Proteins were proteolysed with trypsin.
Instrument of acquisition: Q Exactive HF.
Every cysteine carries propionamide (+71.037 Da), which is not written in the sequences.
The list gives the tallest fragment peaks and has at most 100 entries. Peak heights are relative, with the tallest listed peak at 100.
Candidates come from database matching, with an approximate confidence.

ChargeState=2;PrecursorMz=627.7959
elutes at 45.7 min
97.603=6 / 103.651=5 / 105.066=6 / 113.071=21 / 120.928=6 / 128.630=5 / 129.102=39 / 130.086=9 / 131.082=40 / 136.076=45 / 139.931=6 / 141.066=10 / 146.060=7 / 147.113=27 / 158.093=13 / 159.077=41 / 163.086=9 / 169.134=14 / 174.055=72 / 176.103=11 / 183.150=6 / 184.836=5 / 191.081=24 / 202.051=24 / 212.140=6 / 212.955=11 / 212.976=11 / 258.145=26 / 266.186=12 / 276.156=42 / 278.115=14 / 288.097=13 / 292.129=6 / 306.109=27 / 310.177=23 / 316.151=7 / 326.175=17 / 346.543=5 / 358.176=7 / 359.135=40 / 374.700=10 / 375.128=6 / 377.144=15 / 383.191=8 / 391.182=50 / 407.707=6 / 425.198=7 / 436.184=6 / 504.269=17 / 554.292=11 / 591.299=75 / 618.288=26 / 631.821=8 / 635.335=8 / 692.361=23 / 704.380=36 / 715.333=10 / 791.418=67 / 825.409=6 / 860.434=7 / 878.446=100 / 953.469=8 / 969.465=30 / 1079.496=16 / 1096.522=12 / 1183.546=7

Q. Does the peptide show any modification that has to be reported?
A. Yes. Modification list: dioxidation on W3.

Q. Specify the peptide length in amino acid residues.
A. Residue count: 11.

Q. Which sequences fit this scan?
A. ASW[Dioxidation]SSLSIDEK - 0.90

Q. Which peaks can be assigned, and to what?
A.
y1-18 129.102
y1-17 130.086
a2 131.082
b2-18 141.066
y1 147.113
b2 159.077
y2-18 258.145
y2 276.156
int SW[Dioxidation]-28 278.115
int SW[Dioxidation]-18 288.097
int SW[Dioxidation] 306.109
int SID 316.151
b3-18 359.135
b3 377.144
y3 391.182
y4 504.269
y5 591.299
y6 704.380
y7 791.418
y8-18 860.434
y8 878.446
y9-17 1079.496
y9 1096.522
y10 1183.546

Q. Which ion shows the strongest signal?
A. Assignment for m/z 878.446: y8, i.e. the last 8 residues (SSLSIDEK), charge 1+.

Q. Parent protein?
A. Cytochrome c oxidase subunit 4 isoform 1, mitochondrial (COX4I1, P00423), residues 68 to 78.